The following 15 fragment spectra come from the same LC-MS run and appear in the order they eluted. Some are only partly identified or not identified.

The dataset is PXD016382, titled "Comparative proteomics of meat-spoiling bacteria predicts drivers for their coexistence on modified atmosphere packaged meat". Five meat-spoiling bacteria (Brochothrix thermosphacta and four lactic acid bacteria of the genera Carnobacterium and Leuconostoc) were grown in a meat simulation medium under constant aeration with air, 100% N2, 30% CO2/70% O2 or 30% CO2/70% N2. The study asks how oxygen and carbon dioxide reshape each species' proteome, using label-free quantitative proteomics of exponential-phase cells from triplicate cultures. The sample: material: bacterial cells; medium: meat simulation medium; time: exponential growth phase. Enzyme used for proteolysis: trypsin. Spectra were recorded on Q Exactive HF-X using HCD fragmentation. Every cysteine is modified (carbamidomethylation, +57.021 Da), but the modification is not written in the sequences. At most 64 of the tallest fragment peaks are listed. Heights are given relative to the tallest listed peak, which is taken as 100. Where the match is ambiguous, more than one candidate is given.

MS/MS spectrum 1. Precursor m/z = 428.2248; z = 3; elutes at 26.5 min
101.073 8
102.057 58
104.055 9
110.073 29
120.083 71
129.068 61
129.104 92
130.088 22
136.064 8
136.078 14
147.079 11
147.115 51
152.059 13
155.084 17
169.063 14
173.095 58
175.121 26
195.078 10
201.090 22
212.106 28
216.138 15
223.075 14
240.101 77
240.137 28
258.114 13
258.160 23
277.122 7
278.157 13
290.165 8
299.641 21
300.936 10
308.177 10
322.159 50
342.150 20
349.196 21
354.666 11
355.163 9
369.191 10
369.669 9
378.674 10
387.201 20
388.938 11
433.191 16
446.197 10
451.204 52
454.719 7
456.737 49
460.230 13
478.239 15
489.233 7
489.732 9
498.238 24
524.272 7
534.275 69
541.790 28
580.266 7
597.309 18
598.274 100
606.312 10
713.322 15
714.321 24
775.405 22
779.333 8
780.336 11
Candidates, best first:
- AEGIHGDLSQQK, highly likely
Monoisotopic mass: 1281.6313 Da; Intensity explained: 37%
Interpreted peaks:
imm Q: 101.073
imm E: 102.057
imm H: 110.073
y1-H2O: 129.104
y1-NH3: 130.088
y1: 147.115
a2: 173.095
b2: 201.090
b3-H2O: 240.101
b3: 258.114
GIH internal: 308.177
y8(2+): 456.737
y10(2+): 541.790
y11-H2O(2+): 597.309
y11(2+): 606.312
y7: 775.405

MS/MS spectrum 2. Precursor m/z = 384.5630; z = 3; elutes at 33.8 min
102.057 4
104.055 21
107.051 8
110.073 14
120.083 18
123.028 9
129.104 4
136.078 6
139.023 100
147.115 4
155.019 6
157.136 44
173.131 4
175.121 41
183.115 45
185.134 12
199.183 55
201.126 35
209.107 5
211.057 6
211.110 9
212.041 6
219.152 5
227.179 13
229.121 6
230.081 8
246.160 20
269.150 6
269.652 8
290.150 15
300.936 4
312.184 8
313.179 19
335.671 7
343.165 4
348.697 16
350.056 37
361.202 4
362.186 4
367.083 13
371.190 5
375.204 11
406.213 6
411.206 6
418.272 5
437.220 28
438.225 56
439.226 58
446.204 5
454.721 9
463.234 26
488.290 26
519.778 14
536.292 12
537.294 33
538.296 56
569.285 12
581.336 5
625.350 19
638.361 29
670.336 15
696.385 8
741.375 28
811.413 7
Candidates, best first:
- AIIIATGAEHR, almost certain
Monoisotopic mass: 1150.6459 Da; Intensity explained: 16%; Protein match: Thioredoxin reductase (trxB, A0A2R7ZY51)
Interpreted peaks:
imm E: 102.057
imm H: 110.073
a2: 157.136
y1: 175.121
y2: 312.184
y6(2+): 335.671
y7-H2O(2+): 362.186
y7(2+): 371.190
y5: 569.285
y6: 670.336
y7: 741.375

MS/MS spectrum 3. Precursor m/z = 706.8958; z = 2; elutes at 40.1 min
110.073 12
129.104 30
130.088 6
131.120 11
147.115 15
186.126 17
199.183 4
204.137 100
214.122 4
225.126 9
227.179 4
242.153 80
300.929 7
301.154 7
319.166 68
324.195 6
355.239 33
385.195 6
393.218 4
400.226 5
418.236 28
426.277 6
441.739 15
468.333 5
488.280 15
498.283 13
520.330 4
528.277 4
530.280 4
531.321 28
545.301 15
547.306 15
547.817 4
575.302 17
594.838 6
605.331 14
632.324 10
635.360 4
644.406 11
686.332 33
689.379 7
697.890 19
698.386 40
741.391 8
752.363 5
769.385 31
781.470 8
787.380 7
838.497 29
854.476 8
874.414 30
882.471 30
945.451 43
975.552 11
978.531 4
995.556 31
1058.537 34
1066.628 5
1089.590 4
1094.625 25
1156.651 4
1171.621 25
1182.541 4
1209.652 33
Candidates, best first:
- (-17.03)-QLVNHGHILVDGK, almost certain
Monoisotopic mass: 1411.7572 Da; Intensity explained: 69%
Interpreted peaks:
imm H: 110.073
y1-H2O: 129.104
y1-NH3: 130.088
y1: 147.115
y2-H2O: 186.126
IL-CO internal: 199.183
y2: 204.137
VN internal: 214.122
b2: 225.126
IL internal: 227.179
y3-H2O: 301.154
y3: 319.166
b3: 324.195
b7(2+): 385.195
y4-H2O: 400.226
y4: 418.236
b8(2+): 441.739
y9(2+): 488.280
b9(2+): 498.283
y5: 531.321
y10(2+): 545.301
a5: 547.306
b10(2+): 547.817
b5: 575.302
y11(2+): 594.838
b11(2+): 605.331
b6: 632.324
y6: 644.406
precursor-H2O(2+): 697.890
precursor-NH3(2+): 698.386
a7: 741.391
b7-NH3: 752.363
b7: 769.385
y7: 781.470
y8: 838.497
a8: 854.476
b8: 882.471
y9: 975.552
b9-NH3: 978.531
b9: 995.556
a10: 1066.628
y10: 1089.590
b10: 1094.625
b11: 1209.652
Apparently also in the isolation window: LQIIASTPGNENR, 2+, precursor 706.89. Ions: b2 242.153, b3 355.239, y6 686.332, y7 787.380, y8 874.414, y9 945.451, y10 1058.537, y11 1171.621

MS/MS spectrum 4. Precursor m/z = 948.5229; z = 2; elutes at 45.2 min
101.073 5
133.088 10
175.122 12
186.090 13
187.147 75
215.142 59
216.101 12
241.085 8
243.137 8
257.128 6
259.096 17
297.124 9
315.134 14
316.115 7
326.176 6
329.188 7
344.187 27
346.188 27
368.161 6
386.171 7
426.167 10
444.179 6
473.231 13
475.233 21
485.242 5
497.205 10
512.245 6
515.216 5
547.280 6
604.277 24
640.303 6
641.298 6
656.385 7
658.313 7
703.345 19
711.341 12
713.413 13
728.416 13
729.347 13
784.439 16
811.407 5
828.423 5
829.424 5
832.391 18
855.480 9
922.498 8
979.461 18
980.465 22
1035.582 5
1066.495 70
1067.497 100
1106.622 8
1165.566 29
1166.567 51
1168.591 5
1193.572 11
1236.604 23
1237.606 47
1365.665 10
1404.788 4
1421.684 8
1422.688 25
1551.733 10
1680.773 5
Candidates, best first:
- TNIYGGAIALGHPIGASGAR, highly likely
Monoisotopic mass: 1895.0013 Da; Intensity explained: 8%
Interpreted peaks:
y1: 175.122
b2: 216.101
b3: 329.188
y8: 728.416
y17(2+): 784.439
y10: 922.498
y11: 1035.582
y12: 1106.622
y16: 1404.788
Apparently also in the isolation window: TLEEGQAVSFEVEEGNR, 2+, precursor 947.46. Ions: b2 215.142, b3 344.187, y3 346.188, b4 473.231, y4 475.233, y5 604.277, b6 658.313, y6 703.345, b7 729.347, b8 828.423, y7 832.391, y8 979.461, y9 1066.495, y10 1165.566, y11 1236.604, y13 1421.684

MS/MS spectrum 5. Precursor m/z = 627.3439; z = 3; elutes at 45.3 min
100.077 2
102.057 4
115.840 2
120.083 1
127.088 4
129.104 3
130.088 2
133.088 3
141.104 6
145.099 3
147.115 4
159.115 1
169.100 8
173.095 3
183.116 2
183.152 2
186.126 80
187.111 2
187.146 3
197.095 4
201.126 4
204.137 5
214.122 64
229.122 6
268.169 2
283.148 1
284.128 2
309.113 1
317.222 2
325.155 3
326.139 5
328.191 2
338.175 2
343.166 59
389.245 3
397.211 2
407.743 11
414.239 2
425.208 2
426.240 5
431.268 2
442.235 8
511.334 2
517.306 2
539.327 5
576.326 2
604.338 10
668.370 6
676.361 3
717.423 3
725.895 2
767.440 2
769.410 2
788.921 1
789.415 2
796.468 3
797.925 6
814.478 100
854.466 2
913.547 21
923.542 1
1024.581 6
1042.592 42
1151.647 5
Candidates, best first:
- ATIGSVGNEQHELINIGK, highly likely
Monoisotopic mass: 1878.9799 Da; Intensity explained: 25%
Interpreted peaks:
imm E: 102.057
y1-H2O: 129.104
y1-NH3: 130.088
a2: 145.099
y1: 147.115
y3(2+): 159.115
b2: 173.095
y2-H2O: 186.126
y2-NH3: 187.111
y2: 204.137
b3-H2O: 268.169
y3: 317.222
y4-NH3: 414.239
y4: 431.268
y9-H2O(2+): 517.306
y12(2+): 676.361
y13(2+): 725.895
y14(2+): 769.410
y15-H2O(2+): 788.921
y15-NH3(2+): 789.415
y15(2+): 797.925
y16(2+): 854.466
y8: 923.542

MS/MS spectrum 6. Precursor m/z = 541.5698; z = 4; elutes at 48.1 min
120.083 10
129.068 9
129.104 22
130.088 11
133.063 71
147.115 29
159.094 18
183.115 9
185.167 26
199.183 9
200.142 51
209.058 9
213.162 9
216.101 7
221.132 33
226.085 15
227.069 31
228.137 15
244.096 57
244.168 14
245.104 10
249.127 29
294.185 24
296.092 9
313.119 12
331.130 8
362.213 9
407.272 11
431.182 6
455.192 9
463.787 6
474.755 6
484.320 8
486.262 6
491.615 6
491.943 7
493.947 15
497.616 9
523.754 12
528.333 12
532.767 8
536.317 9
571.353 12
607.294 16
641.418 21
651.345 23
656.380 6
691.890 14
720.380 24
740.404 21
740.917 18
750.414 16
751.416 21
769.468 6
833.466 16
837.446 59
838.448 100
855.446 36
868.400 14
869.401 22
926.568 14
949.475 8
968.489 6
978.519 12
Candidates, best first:
- IKEILSPGANDVWVIQRPK, highly likely
Monoisotopic mass: 2162.2212 Da; Intensity explained: 16%; Protein match: Ribosome maturation factor RimM (rimM, A0A7Z8CXD4)
Interpreted peaks:
y1-H2O: 129.104
y1-NH3: 130.088
y1: 147.115
imm W: 159.094
y2: 244.168
y7(2+): 463.787
b4: 484.320
y13(3+): 493.947
y4: 528.333
y5: 641.418
y12(2+): 691.890
y7: 926.568
Apparently also in the isolation window: TFIIEVM(+15.99)GR, 2+, precursor 541.30. Ions: b2 249.127, b3 362.213, y5 607.294, y6 720.380, y7 833.466

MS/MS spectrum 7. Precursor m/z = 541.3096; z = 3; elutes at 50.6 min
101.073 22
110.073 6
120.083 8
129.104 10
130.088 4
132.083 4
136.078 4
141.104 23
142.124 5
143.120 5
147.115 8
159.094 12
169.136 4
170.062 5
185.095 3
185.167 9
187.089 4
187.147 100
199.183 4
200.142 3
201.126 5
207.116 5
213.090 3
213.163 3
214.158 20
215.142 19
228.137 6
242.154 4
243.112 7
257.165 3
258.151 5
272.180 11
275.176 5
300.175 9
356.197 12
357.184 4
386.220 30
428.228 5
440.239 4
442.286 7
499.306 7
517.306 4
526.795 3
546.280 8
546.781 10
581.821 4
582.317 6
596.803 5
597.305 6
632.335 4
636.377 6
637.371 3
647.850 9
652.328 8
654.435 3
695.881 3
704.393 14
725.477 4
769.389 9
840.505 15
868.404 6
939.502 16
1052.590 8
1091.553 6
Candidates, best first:
- TILNQLGIHDLEQK, almost certain
Monoisotopic mass: 1620.8835 Da; Intensity explained: 47%
Interpreted peaks:
imm Q: 101.073
imm H: 110.073
y1-H2O: 129.104
y1-NH3: 130.088
y1: 147.115
a2: 187.147
b2: 215.142
y2-H2O: 257.165
y2-NH3: 258.151
y2: 275.176
LNQ internal: 356.197
y4: 517.306
y9(2+): 526.795
y10-H2O(2+): 581.821
y10-NH3(2+): 582.317
y5: 632.335
y11(2+): 647.850
y12-NH3(2+): 695.881
y12(2+): 704.393
y6: 769.389
y8: 939.502
y9: 1052.590

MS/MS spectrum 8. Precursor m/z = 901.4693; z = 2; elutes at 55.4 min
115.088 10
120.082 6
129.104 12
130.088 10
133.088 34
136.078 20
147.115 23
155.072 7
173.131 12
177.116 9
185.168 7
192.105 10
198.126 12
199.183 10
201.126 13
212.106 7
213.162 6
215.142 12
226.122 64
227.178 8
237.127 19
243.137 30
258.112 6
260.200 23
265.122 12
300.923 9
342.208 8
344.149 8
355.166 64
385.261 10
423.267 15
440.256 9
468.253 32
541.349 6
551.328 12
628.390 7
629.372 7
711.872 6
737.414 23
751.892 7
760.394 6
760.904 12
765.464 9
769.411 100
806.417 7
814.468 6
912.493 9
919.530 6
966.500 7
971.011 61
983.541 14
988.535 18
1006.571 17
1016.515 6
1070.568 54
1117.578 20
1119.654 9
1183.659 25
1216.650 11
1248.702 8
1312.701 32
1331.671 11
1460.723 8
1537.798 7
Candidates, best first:
- YTPQEISAM(+15.99)TLQYLK, almost certain
Monoisotopic mass: 1800.8968 Da; Intensity explained: 52%; Protein match: Chaperone protein DnaK (dnaK, A0AAW8R8X6)
Interpreted peaks:
y1-H2O: 129.104
y1-NH3: 130.088
imm Y: 136.078
y1: 147.115
a2: 237.127
y2: 260.200
b2: 265.122
PQE internal: 355.166
y3: 423.267
PQEI internal: 468.253
y4: 551.328
y12-H2O(2+): 711.872
y13-CH4SO(2+): 737.414
y13-NH3(2+): 760.904
y6: 765.464
y13(2+): 769.411
y7: 912.493
y8: 983.541
y9-CH4SO: 1006.571
y9: 1070.568
y10-CH4SO: 1119.654
y10: 1183.659
y11-CH4SO: 1248.702
y11: 1312.701

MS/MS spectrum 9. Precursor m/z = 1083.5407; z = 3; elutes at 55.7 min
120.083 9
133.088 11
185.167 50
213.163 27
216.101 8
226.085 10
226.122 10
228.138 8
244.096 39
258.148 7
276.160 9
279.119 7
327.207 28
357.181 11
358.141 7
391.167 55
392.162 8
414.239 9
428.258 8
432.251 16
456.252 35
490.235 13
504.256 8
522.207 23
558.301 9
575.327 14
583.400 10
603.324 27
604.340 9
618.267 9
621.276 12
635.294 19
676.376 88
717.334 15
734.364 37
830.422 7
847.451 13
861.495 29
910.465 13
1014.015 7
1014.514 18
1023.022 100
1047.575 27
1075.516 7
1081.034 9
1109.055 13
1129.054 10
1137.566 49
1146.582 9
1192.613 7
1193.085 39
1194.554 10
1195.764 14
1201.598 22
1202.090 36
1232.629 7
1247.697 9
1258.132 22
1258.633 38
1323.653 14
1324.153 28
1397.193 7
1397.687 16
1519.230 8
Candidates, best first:
- VINEFMIQGGDPQGNGTGGESIWGKPFGVEK, highly likely
Monoisotopic mass: 3247.5608 Da; Intensity explained: 86%
Interpreted peaks:
imm F: 120.083
a2: 185.167
b2: 213.163
GTG internal: 216.101
NE-H2O internal: 226.085
PQ internal: 226.122
IN internal: 228.138
NE internal: 244.096
y2-H2O: 258.148
y2: 276.160
FM internal: 279.119
b3: 327.207
INE internal: 357.181
QGGD internal: 358.141
NEF internal: 391.167
y4-H2O: 414.239
a4: 428.258
y4: 432.251
b4: 456.252
INEF internal: 504.256
NEFM internal: 522.207
a5: 575.327
b5: 603.324
y6: 676.376
b6-NH3: 717.334
b6: 734.364
b7-NH3: 830.422
b7: 847.451
y8: 861.495
y18(2+): 910.465
y20-H2O(2+): 1014.015
b9-H2O: 1014.514
y20(2+): 1023.022
y9: 1047.575
y22(2+): 1109.055
y23-NH3(2+): 1129.054
y23(2+): 1137.566
y24-NH3(2+): 1193.085
y24(2+): 1201.598
y24(2+) iso1: 1202.090
y11: 1247.697
y25(2+): 1258.132
y25(2+) iso1: 1258.633
y26(2+): 1323.653
y26(2+) iso1: 1324.153
y27(2+): 1397.193
y27(2+) iso1: 1397.687

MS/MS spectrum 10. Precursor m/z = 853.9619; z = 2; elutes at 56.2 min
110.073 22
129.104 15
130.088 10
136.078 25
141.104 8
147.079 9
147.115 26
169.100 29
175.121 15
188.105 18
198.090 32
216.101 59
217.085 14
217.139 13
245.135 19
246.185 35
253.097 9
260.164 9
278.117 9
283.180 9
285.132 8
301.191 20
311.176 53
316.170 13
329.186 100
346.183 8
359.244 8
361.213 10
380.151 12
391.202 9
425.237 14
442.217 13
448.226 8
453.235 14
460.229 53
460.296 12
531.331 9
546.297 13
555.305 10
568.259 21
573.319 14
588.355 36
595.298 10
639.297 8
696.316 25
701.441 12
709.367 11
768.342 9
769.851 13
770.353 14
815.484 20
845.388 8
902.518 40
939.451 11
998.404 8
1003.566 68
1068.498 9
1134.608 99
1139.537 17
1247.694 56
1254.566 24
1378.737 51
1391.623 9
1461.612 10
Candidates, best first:
- NTIMIMTSNLGATALR, almost certain
Monoisotopic mass: 1705.8855 Da; Intensity explained: 61%
Interpreted peaks:
y1: 175.121
a2: 188.105
b2-H2O: 198.090
b2: 216.101
IM-CO internal: 217.139
IM internal: 245.135
a3: 301.191
b3-H2O: 311.176
b3: 329.186
TIM internal: 346.183
y3: 359.244
b4-H2O: 442.217
b4: 460.229
y4: 460.296
y5: 531.331
b5-H2O: 555.305
b5: 573.319
y6: 588.355
y7: 701.441
y8: 815.484
y9: 902.518
y10: 1003.566
y11: 1134.608
y12: 1247.694
y13: 1378.737

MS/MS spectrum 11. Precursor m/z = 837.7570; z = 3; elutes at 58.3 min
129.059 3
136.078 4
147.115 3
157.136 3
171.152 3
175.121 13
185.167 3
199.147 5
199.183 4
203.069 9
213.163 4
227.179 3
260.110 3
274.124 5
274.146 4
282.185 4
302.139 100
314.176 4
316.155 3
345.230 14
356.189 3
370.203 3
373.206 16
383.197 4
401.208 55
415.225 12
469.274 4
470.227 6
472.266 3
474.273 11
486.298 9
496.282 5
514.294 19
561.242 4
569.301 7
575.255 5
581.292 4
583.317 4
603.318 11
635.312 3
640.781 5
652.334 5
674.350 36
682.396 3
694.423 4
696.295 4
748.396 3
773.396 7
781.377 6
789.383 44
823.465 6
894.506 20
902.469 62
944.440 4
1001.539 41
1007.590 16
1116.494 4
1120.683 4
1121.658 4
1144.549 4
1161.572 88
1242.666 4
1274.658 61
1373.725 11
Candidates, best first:
- MVHNGIEYGDM(+15.99)QLIAESYALLK, highly likely
Monoisotopic mass: 2510.2185 Da; Intensity explained: 10%
Interpreted peaks:
imm Y: 136.078
y1: 147.115
b6-NH3: 635.312
b6: 652.334
y6: 694.423
b12(2+): 696.295
b7: 781.377
y7: 823.465
y8: 894.506
b8: 944.440
y9: 1007.590
b10: 1116.494
y10: 1120.683
Apparently also in the isolation window: SDVVLCVLDAEEGIR, 2+, precursor 837.93. Ions: y1 175.121, b2 203.069, b3 302.139, y3 345.230, b4 401.208, y4 474.273, b5 514.294, y5 603.318, b7 773.396, y7 789.383, y8 902.469, y9 1001.539, y10 1161.572, y11 1274.658, y12 1373.725

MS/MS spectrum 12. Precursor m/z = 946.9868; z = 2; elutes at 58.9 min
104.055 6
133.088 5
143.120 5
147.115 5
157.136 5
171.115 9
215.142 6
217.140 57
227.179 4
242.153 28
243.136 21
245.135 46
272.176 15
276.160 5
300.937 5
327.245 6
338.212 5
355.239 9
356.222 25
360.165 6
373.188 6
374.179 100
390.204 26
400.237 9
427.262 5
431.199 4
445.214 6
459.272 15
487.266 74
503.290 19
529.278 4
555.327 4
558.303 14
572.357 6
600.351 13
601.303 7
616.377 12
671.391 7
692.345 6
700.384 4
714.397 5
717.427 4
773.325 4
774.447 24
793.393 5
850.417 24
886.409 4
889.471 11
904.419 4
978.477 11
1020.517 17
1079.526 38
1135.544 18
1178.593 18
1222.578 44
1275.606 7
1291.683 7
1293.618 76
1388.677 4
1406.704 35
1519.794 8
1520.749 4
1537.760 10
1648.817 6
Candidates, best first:
- MIELIASDMDGTLLNEK, almost certain
Monoisotopic mass: 1891.9271 Da; Intensity explained: 70%
Interpreted peaks:
imm M: 104.055
y1: 147.115
TL internal: 215.142
a2: 217.140
LI internal: 227.179
IE internal: 243.136
b2: 245.135
y2: 276.160
IEL-H2O internal: 338.212
IEL internal: 356.222
b3: 374.179
y3: 390.204
ELIA internal: 427.262
a4: 459.272
b4: 487.266
y4: 503.290
a5: 572.357
b5: 600.351
y5: 616.377
b6: 671.391
y6: 717.427
y7: 774.447
y8: 889.471
y9: 1020.517
y10: 1135.544
y11: 1222.578
y12-H2O: 1275.606
y12: 1293.618
y13: 1406.704
y14: 1519.794
Apparently also in the isolation window: GIAIMDLVTQGTYEQPR, 2+, precursor 946.50. Ions: b2 171.115, b3 242.153, y2 272.176, b4 355.239, y3 400.237, y4 529.278, y5 692.345, b7 714.397, y6 793.393, y7 850.417, y8 978.477, y9 1079.526, y10 1178.593, y11 1291.683, y13 1537.760

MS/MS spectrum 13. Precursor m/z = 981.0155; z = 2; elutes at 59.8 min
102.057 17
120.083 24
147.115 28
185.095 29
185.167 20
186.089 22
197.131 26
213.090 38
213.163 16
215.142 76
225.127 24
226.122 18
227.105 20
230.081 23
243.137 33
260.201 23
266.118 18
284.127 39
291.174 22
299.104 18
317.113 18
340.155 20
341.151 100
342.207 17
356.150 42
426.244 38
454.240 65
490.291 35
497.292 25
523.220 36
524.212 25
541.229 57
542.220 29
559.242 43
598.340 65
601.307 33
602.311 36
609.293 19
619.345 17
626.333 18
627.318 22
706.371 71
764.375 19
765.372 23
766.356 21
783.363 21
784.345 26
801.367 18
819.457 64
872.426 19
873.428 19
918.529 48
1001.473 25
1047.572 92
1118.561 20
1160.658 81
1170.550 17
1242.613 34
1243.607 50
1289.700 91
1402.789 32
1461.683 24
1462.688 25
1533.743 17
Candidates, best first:
- EIDNSLEIEVLSETELK, almost certain
Monoisotopic mass: 1959.9888 Da; Intensity explained: 50%
Interpreted peaks:
a1: 102.057
y1: 147.115
VL-CO internal: 185.167
VL internal: 213.163
a2: 215.142
b2-H2O: 225.127
DN internal: 230.081
b2: 243.137
y2: 260.201
DNS-H2O internal: 299.104
DNS internal: 317.113
b3-H2O: 340.155
IEV internal: 342.207
y4: 490.291
b5-H2O: 541.229
b5-NH3: 542.220
b5: 559.242
y5-NH3: 602.311
y6: 706.371
b7-H2O: 783.363
b7-NH3: 784.345
b7: 801.367
y7: 819.457
y8: 918.529
y9: 1047.572
y10: 1160.658
y11: 1289.700
y12: 1402.789

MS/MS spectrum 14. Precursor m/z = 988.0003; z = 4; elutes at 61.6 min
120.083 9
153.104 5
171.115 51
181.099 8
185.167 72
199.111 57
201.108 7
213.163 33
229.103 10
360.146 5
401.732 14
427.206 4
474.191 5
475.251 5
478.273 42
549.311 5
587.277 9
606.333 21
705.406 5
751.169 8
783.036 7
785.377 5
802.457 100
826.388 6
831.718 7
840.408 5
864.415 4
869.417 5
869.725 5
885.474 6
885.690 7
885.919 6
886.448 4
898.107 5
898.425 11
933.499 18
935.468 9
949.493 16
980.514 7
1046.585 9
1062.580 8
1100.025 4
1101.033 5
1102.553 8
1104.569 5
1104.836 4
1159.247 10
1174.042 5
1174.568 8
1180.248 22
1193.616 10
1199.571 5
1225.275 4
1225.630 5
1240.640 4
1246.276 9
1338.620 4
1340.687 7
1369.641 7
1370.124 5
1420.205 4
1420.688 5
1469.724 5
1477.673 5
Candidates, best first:
- VLPTPMMNIINGGSHADNKVDFQEFMIM(+15.99)PVGAPSFK, more likely than not
- VLPTPMMNIINGGSHADNKVDFQEFM(+15.99)IMPVGAPSFK, less likely
Localization is not certain.
Protein match: Enolase (eno, A0A2R7ZY60)
Interpreted peaks for the first candidate:
imm F: 120.083
PT-CO internal: 171.115
PT-H2O internal: 181.099
a2: 185.167
PT internal: 199.111
PM-CO internal: 201.108
b2: 213.163
PM internal: 229.103
PMM internal: 360.146
y8(2+): 401.732
PTPM internal: 427.206
PMMN internal: 474.191
y9(2+): 475.251
y4: 478.273
y5: 549.311
PMMNI internal: 587.277
y6: 606.333
y7: 705.406
y8: 802.457
y9: 949.493
b9-NH3: 980.514
y10: 1062.580
y32(3+): 1180.248
y11: 1193.616
y34(3+): 1246.276
y12: 1340.687

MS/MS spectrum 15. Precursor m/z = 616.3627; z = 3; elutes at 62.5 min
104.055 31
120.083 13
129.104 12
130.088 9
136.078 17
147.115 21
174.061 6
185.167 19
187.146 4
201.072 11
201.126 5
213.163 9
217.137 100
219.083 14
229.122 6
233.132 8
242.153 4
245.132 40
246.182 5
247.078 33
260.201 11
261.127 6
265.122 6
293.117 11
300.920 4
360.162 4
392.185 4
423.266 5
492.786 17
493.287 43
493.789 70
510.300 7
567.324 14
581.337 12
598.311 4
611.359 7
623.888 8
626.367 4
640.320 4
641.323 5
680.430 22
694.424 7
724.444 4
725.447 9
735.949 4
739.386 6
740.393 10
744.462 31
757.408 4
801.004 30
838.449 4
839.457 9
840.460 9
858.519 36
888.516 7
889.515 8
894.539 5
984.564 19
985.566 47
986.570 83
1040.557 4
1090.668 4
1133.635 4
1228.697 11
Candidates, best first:
- MDIQLRPVSLLASYLK, almost certain
Monoisotopic mass: 1846.0386 Da; Intensity explained: 34%; Protein match: Aminoglycoside 6-adenylyltransferase (MX635_00495, A0AAW8R978)
Interpreted peaks:
imm M: 104.055
y1-H2O: 129.104
y1-NH3: 130.088
imm Y: 136.078
y1: 147.115
a2: 219.083
b2: 247.078
y2: 260.201
b3: 360.162
y3: 423.266
y4: 510.300
y5: 581.337
y11(2+): 623.888
y12(2+): 680.430
y6: 694.424
y13-NH3(2+): 735.949
b6-NH3: 740.393
y13(2+): 744.462
b6: 757.408
y14(2+): 801.004
y15(2+): 858.519
y8: 894.539
y10: 1090.668